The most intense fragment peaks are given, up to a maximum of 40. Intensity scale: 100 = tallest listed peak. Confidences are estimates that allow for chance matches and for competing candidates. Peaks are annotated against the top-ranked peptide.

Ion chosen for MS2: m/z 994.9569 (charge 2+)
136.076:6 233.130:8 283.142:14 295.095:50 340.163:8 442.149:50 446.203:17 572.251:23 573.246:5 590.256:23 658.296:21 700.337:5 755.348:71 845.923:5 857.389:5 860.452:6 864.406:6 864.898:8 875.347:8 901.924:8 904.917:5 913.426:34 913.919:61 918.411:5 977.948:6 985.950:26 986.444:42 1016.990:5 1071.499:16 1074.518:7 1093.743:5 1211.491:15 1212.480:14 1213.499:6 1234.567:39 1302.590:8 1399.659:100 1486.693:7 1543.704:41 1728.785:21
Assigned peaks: 658.296 y7, 755.348 y8, 918.411 y9, 1074.518 y10, 1302.590 y13, 1399.659 y14, 700.337 y14²⁺, 1486.693 y15, 1543.704 y16, 1728.785 y18, 864.898 y18²⁺, 913.426 y19²⁺, 446.203 b4, 590.256 b6, 1071.499 b11, 1234.567 b12, 864.406 b18²⁺, 904.917 y19-NH3²⁺, 572.251 b6-H2O, 233.130 a2, 985.950 parent-H2O²⁺, 986.444 parent-NH3²⁺, 283.142 int PGQ, 340.163 int PGQG, 136.076 imm(Y)
Candidate peptides:
* YPGQGSPGGNRYPPQGGGGW (0.99)
Calculated monoisotopic mass: 1987.8925 Da
Matched intensity: 69%
Source protein: Major prion protein (PRNP, P04156)
Position in protein: 38-57
Protein's organism: Homo sapiens
Measured neutral mass: 1987.899 Da
Order not fixed by the main ion series: G3-Q4, G8-N10, P14-G18, G19-W20

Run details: The specimen is from Homo sapiens. Sample details: strain: MDA-MB-231 bone tropic 1833 subclone; material: conditioned medium (secretome); treatment: normoxia (21% oxygen); time: 24 h; medium: serum-free DMEM; method: label-free. Fragmentation was done with HCD.